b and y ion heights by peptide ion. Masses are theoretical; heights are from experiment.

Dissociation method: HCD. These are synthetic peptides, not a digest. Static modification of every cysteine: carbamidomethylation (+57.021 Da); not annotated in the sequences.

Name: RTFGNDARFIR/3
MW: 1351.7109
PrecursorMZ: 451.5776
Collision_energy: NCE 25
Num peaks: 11
175.119 20 y1
331.708 999 y5^2
435.271 20 y3
446.243 70 y7^2
459.731 10 b8^2
533.265 10 b9^2
548.288 10 y9^2
576.289 10 b5
589.807 30 b10^2
598.812 40 y10^2
691.316 330 b6

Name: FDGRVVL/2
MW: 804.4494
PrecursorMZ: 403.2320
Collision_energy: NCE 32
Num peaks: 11
132.102 120 y1
231.170 30 y2
238.616 20 b4^2
263.103 50 b2
288.150 20 b5^2
476.225 200 b4
486.340 10 y4
543.361 699 y5
575.294 150 b5
658.388 999 y6
674.362 90 b6

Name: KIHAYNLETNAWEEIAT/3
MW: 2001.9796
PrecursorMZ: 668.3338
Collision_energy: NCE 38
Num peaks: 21
120.066 999 y1
191.103 500 y2
242.186 70 b2
364.198 50 b6^2
379.245 190 b3
420.740 130 b7^2
450.282 130 b4
485.261 170 b8^2
535.785 130 b9^2
592.807 200 b10^2
613.346 110 b5
628.325 440 b11^2
721.365 90 b12^2
727.389 190 b6
785.886 70 b13^2
840.473 150 b7
850.407 20 b14^2
969.515 150 b8
1070.563 50 b9
1184.606 60 b10
1255.643 230 b11